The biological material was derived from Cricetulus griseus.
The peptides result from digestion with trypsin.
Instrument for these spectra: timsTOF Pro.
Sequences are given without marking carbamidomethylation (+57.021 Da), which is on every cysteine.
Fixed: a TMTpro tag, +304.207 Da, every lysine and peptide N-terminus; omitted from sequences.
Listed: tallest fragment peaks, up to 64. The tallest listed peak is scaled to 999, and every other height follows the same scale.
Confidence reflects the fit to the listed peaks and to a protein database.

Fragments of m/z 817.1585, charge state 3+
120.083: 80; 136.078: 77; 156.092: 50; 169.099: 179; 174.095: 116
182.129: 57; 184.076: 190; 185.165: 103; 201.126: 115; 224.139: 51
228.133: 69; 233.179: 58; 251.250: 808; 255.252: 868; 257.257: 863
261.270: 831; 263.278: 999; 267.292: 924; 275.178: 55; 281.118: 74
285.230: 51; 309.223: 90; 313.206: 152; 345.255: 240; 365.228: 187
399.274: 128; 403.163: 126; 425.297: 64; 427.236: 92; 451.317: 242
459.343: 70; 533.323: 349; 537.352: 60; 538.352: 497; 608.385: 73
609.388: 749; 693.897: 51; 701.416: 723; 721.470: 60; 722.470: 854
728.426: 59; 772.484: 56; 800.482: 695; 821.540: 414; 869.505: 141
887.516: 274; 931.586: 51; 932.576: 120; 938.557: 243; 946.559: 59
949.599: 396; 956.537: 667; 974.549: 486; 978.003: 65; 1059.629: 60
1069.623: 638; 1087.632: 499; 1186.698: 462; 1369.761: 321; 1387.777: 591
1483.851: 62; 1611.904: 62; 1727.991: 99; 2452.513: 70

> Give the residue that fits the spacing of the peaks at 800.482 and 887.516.
Taking the difference yields 87.034, in agreement with serine (S), residue mass 87.032.

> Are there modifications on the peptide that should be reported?
No.

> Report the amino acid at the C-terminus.
K = lysine.

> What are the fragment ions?
451.32 y1, 538.35 y2, 609.39 y3, 722.47 y4, 821.54 y5, 949.60 y6, 533.32 b2, 701.42 b4, 800.48 b5, 887.52 b6, 974.55 b7, 1087.63 b8, 1186.70 b9, 1387.78 b11, 1727.99 b14, 931.59 y6-18, 932.58 y6-17, 869.51 b6-18, 956.54 b7-18, 1069.62 b8-18, 1369.76 b11-18, 1611.90 b13-17, 772.48 a5, 1059.63 a8, 228.13 int QV

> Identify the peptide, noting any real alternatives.
1. VEPAVSSIVNSIQVLASK, almost certain, 99%

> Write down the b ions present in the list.
b2, b4, b5, b6, b7, b8, b9, b11 and b14.

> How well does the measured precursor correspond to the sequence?
Computed m/z 817.1556, giving +3.6 ppm error.

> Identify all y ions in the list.
y1, y2, y3, y4, y5 and y6.

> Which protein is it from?
Ribosome-binding protein 1 (I79_001876, G3GVX1), residues 34 to 51 (not unique: other genes encoding it, 3).